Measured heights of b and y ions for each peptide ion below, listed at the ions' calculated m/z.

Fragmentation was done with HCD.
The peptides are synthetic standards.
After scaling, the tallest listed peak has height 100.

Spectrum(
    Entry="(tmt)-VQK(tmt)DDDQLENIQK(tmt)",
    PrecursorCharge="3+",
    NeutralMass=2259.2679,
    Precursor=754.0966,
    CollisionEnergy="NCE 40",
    peaks=[(329.2386, 28, "b1"), (376.2757, 63, "y1"), (407.7812, 3, "b3²⁺"), (457.2972, 17, "b2"), (465.2946, 26, "b4²⁺"), (487.2976, 16, "y6²⁺"), (504.3343, 44, "y2"), (522.8081, 32, "b5²⁺"), (580.3216, 100, "b6²⁺"), (617.4184, 16, "y3"), (644.3509, 40, "b7²⁺"), (700.8929, 12, "b8²⁺"), (731.4613, 20, "y4"), (765.4142, 20, "b9²⁺"), (822.4357, 18, "b10²⁺"), (860.5039, 15, "y5"), (973.5880, 6, "y6"), (1044.6090, 6, "b5"), (1159.6359, 14, "b6"), (1216.6735, 7, "y8"), (1287.6945, 7, "b7")]
)

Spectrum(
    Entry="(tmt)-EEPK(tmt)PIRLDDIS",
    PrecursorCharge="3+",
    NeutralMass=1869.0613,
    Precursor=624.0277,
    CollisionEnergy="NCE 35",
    peaks=[(106.0499, 11, "y1"), (359.2128, 33, "b1"), (471.7867, 94, "b4²⁺"), (488.2554, 67, "b2"), (576.8551, 28, "b6²⁺"), (691.9139, 100, "y10²⁺"), (756.4352, 17, "y11²⁺"), (826.4746, 17, "b10²⁺"), (928.5098, 11, "y8")]
)

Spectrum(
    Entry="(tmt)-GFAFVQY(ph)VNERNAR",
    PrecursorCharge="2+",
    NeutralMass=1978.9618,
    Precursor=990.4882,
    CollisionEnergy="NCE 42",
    peaks=[(175.1190, 32, "y1"), (246.1561, 12, "y2"), (287.1917, 82, "b1"), (360.1990, 34, "y3"), (434.2601, 100, "b2"), (505.2972, 96, "b3"), (516.3001, 9, "y4"), (551.2455, 3, "y8²⁺"), (645.3427, 3, "y5"), (652.3656, 83, "b4"), (751.4340, 39, "b5"), (759.3856, 3, "y6"), (858.4540, 2, "y7"), (879.4926, 32, "b6"), (1122.5222, 6, "b7")]
)

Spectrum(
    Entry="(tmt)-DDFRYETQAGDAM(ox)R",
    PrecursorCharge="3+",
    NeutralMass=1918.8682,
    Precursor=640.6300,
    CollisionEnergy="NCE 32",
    peaks=[(175.1190, 14, "y1"), (345.1971, 6, "b1"), (382.2004, 8, "b4²⁺"), (393.1915, 25, "y3"), (460.2241, 100, "b2"), (528.2534, 11, "b6²⁺"), (565.2399, 3, "y5"), (636.2770, 8, "y6"), (642.8065, 8, "b8²⁺"), (678.3251, 6, "b9²⁺"), (706.8358, 3, "b10²⁺"), (730.8330, 56, "y12²⁺"), (764.3356, 75, "y7"), (799.8679, 14, "b12²⁺"), (865.3832, 6, "y8"), (873.3856, 6, "b13²⁺")]
)